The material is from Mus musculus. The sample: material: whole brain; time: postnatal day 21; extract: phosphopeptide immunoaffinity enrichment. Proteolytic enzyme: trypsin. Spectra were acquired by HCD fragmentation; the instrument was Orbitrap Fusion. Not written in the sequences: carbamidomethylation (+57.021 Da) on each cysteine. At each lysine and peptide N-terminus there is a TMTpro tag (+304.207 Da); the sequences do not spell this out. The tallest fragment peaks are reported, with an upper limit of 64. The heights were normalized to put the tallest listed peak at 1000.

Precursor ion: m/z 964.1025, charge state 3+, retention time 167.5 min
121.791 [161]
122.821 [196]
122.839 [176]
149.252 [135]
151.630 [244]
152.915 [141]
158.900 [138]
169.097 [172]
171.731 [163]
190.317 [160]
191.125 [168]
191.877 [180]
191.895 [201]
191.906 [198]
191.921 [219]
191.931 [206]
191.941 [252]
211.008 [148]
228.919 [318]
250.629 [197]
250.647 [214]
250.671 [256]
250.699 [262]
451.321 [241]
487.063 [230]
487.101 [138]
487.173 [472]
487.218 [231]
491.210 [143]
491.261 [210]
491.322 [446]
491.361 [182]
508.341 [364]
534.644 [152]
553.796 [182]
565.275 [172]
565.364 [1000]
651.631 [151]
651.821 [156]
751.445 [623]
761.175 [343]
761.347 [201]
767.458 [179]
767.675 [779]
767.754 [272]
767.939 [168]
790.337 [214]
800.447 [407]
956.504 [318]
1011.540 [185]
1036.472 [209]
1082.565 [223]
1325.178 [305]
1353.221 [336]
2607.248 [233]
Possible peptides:
- SPES(ph)LSS(ph)PAMEDLAMEWGGK (weak, 40%)
- S(ph)PESLSS(ph)PAMEDLAMEWGGK (very weak, 30%)
- SPESLS(ph)S(ph)PAMEDLAMEWGGK (very weak, 10%)
- S(ph)PESLS(ph)SPAMEDLAMEWGGK (very weak, 5%)
From protein: Microtubule-associated protein 1A (Map1a, Q9QYR6)
Location: 1310-1329
Taxon: Mus musculus
Precursor neutral mass: 2889.286 Da
Interpreted peaks, assuming the first:
451.321,y1
508.341,y2
565.364,y3
751.445,y4
800.447,b5-H3PO4
1082.565,y7